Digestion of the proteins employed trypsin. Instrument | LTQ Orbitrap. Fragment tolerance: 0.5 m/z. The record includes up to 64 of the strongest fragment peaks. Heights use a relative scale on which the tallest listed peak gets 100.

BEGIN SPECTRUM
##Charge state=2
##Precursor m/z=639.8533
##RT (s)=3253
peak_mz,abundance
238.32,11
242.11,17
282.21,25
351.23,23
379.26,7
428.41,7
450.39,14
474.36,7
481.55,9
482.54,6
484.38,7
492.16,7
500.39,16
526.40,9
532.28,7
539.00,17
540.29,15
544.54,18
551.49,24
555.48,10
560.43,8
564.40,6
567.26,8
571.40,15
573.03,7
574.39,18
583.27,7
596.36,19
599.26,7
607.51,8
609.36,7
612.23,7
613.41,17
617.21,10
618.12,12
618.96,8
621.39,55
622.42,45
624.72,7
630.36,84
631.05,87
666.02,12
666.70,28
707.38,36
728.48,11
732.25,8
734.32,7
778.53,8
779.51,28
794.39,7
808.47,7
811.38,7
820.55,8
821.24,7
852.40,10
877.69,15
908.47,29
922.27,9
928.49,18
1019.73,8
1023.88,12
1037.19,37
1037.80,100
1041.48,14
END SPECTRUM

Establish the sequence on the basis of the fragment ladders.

Neutral precursor mass: 1277.692 Da, from m/z 639.8533 at charge 2+.

y series, C-terminal residue first, counted from water plus a proton (19.018):
y? 238.32: +219.30 = an unread stretch
y? 351.23: +112.91 = L/I
y? 450.39: +99.16 = V
y? 551.49: +101.10 = T
y? 779.51: +228.02 = possibly D + L/I, or E + V, or M + P, or N + N
y? 908.47: +128.96 = E
y? 1037.80: +129.33 = E
Mass difference, last y ion to MH+: 240.90 = possibly K/Q + L/I

The b ions, taken from the N-terminus, build up from a proton (1.007):
b2 242.11: +241.10 = possibly K/Q + L/I
b4 500.39: +258.28 = tentatively E + E
b5 613.41: +113.02 = L/I
b6 728.48: +115.07 = D
b8 928.49: +200.01 = possibly A + E, or L/I + S, or T + V
b9 1041.48: +112.99 = L/I
Last b ion to whole peptide (MH+, less water): 219.21 = an unread stretch

So far the sequence reads [241.10]EELDTVL[219.30], with masses in place of the unread parts. I and L are not distinguished.

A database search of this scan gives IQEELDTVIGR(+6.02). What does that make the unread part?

- IQ: calculated 241.143, observed 241.10
- GR(+6.02): calculated 219.143, observed 219.30
The whole peptide comes to 1277.692 Da, against 1277.692 measured.

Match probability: 99%
Labelled peaks: 238.32 [y2] | 242.11 [b2] | 351.23 [y3] | 450.39 [y4] | 500.39 [b4] | 551.49 [y5] | 583.27 [y10^2] | 596.36 [b5-NH3] | 613.41 [b5] | 631.05 [precursor-H2O^2] | 728.48 [b6] | 779.51 [y7] | 811.38 [b7-H2O] | 908.47 [y8] | 928.49 [b8] | 1037.80 [y9] | 1041.48 [b9]